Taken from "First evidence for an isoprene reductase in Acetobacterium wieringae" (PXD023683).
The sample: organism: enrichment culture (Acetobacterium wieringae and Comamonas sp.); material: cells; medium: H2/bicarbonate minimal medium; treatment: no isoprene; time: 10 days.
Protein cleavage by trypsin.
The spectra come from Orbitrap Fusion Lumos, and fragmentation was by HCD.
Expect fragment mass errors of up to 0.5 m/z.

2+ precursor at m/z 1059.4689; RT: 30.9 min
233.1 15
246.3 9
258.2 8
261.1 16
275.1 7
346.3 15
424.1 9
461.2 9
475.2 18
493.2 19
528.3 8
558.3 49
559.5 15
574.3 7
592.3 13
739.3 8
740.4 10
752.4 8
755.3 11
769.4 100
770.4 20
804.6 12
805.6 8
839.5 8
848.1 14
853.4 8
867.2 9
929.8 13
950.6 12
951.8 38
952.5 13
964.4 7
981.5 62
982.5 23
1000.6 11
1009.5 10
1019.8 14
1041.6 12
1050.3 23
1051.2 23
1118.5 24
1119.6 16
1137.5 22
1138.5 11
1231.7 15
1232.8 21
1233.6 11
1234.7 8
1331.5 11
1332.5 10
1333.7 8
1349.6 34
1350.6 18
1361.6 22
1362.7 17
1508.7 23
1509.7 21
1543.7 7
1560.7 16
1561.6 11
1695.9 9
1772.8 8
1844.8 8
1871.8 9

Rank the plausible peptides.
EMYSVFNEHPDPNPDAQK 99%

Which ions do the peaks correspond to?
- a2, 233.1
- y2-NH3, 258.2
- b2, 261.1
- y2, 275.1
- y3, 346.3
- b3, 424.1
- y4, 461.2
- b4-H2O, 493.2
- y5, 558.3
- y5 iso1, 559.5
- b5-H2O, 592.3
- b6-H2O, 739.3
- b6-NH3, 740.4
- y7-NH3, 752.4
- y7, 769.4
- y7 iso1, 770.4
- y14^2, 804.6
- y15^2, 848.1
- b7-H2O, 853.4
- y16^2, 929.8
- y9-NH3, 964.4
- y9, 981.5
- b8, 1000.6
- precursor-H2O^2, 1050.3
- y10, 1118.5
- y10 iso1, 1119.6
- b9, 1137.5
- b9 iso1, 1138.5
- b11-H2O, 1331.5
- b11, 1349.6
- b11 iso1, 1350.6
- y12, 1361.6
- y12 iso1, 1362.7
- y13, 1508.7
- y13 iso1, 1509.7
- b13-NH3, 1543.7
- b13, 1560.7
- b13 iso1, 1561.6
- b15, 1772.8

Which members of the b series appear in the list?
b2, b3, b8, b9, b11, b13 and b15.

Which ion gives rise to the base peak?
Ion: y7. m/z: 769.4. Corresponds to the last 7 residues (PNPDAQK), charge 1+.